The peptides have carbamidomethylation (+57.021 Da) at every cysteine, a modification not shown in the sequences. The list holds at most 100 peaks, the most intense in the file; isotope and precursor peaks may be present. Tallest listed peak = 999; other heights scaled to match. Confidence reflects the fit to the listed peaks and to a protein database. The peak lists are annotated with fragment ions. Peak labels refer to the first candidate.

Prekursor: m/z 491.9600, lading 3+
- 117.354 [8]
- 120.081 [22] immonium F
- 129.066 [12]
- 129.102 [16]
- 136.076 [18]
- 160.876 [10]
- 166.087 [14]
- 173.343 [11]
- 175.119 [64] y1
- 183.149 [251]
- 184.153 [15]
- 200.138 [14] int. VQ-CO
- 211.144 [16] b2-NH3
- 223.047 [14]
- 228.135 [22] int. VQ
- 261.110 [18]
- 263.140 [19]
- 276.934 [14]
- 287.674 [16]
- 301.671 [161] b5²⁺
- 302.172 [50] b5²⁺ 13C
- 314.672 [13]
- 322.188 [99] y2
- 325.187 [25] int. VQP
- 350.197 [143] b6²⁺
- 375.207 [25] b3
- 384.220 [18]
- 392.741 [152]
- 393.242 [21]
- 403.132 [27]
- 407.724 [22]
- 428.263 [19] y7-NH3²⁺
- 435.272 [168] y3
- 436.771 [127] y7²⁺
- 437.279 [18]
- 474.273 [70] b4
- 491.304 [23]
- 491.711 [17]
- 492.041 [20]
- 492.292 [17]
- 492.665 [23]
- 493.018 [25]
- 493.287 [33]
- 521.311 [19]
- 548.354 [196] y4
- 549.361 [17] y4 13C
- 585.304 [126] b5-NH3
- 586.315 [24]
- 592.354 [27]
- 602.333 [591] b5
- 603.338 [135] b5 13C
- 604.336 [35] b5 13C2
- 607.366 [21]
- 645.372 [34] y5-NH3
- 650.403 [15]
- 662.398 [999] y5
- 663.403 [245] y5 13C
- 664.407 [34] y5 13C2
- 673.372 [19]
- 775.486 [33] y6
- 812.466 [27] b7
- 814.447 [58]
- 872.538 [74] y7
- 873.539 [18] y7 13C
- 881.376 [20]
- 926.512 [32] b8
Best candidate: KVM(ox)VQPINLIFR [99%]
Elemental formula: C68H116N18O16S | Share of listed intensity explained: 77% | Bond coverage: 9 of 11 | From protein: Small nuclear ribonucleoprotein E (SNRPE, P62304) | Residues: 12-23 | Taxon: Homo sapiens | Stretches of unproven order: K1-M3

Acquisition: The specimen is from Homo sapiens. Fragmentation was carried out by HCD.